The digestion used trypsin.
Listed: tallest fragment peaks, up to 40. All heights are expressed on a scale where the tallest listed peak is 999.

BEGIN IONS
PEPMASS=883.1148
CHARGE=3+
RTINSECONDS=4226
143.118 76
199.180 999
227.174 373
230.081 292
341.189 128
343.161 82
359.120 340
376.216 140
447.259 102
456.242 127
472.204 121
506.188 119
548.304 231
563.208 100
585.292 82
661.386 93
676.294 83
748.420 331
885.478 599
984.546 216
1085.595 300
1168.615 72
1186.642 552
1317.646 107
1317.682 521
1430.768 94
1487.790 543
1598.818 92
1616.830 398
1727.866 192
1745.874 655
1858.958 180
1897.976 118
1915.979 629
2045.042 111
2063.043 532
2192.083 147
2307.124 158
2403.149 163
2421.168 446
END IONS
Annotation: 199.180 a2, 227.174 b2, 343.161 int. IND, 359.120 int. NDE, 376.216 y3, 447.259 y4, 456.242 b4, 472.204 int. INDE, 506.188 int. NDEF, 548.304 y5, 585.292 b5, 661.386 y6, 748.420 y7, 885.478 y8, 984.546 y9, 1085.595 y10, 1186.642 y11, 1317.682 y12, 1430.768 y13, 1487.790 y14, 1598.818 y15-18, 1616.830 y15, 1727.866 y16-18, 1745.874 y16, 1858.958 y17, 1897.976 y18-18, 1915.979 y18, 2045.042 y19-18, 2063.043 y19, 2192.083 y20, 2307.124 y21, 2403.149 y22-18, 2421.168 y22
Likeliest peptide: IINDEFGIEEGLMTTVHSITATQK
P(correct): 99%
Alternative assignments: none close
Chemical formula: C115H187N29O40S
Theoretical neutral mass: 2646.3211 Da
Precursor mass error: +0.6 ppm
Measured neutral mass: 2646.323 Da
Order not fixed by the main ion series: T22-K24